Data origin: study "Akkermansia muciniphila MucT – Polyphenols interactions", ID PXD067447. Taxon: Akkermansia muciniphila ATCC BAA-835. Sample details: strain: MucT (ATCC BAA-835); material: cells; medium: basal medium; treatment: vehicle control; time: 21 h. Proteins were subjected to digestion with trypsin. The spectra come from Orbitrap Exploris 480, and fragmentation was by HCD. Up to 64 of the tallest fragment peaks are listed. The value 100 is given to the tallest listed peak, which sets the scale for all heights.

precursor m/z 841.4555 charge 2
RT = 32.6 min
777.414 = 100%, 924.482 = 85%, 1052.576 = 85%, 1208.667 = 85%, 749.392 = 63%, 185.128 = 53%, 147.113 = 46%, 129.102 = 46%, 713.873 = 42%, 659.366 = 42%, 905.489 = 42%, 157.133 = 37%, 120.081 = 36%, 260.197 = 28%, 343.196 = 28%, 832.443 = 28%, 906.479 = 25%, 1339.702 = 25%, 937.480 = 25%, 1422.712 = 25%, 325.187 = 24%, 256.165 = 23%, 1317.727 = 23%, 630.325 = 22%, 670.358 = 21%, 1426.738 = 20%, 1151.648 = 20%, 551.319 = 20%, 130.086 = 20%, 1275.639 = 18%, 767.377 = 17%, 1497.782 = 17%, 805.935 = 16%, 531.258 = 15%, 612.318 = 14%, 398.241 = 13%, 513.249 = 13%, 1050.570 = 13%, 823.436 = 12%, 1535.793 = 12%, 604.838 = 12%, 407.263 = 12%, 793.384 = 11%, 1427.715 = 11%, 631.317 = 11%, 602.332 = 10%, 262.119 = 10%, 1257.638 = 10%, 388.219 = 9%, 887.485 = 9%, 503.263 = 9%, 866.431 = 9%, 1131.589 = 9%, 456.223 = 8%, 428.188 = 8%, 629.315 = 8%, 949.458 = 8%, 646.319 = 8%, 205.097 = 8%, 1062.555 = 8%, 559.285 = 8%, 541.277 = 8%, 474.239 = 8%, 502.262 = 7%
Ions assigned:
y1 +K: 147.113
y2 +I: 260.197
y3 +F: 407.263
y5 +GS: 551.319
y7 +PE: 777.414
y8 +F: 924.482
y9 +K: 1052.576
y10 +V: 1151.648
y11 +G: 1208.667
y11^2+: 604.838
y12 +M: 1339.702
y12^2+: 670.358
y13 +S: 1426.738
y13^2+: 713.873
y14 +A: 1497.782
y14^2+: 749.392
y15^2+ +L: 805.935
b2 +AL: 185.128
b3 +A: 256.165
b4 +S: 343.196
b5 +M: 474.239
b6 +G: 531.258
b7 +V: 630.325
b9 +KF: 905.489
b11 +PE: 1131.589
b13 +GS: 1275.639
b14 +F: 1422.712
b15 +I: 1535.793
y1-H2O: 129.102
y1-NH3: 130.086
y8-H2O: 906.479
b4-H2O: 325.187
b5-H2O: 456.223
b6-H2O: 513.249
b7-H2O: 612.318
b9-H2O: 887.485
b13-H2O: 1257.638
b13-H2O^2+: 629.315
a2: 157.133
a6: 503.263
a7: 602.332
precursor-H2O^2+: 832.443
int KFPE: 502.262
imm. F: 120.081
Ranked matches: {"ALASMGVKFPEGSFIK": "almost certain, 99%"}
Modified residues: none; Formula: C78H124N18O21S; Mass error: +3.3 ppm; Explained intensity: 83%; Bond coverage: 13 of 15; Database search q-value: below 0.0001; Protein: Type II and III secretion system protein (Amuc_1638, B2UM14); Protein positions: 410-425; Species: Akkermansia muciniphila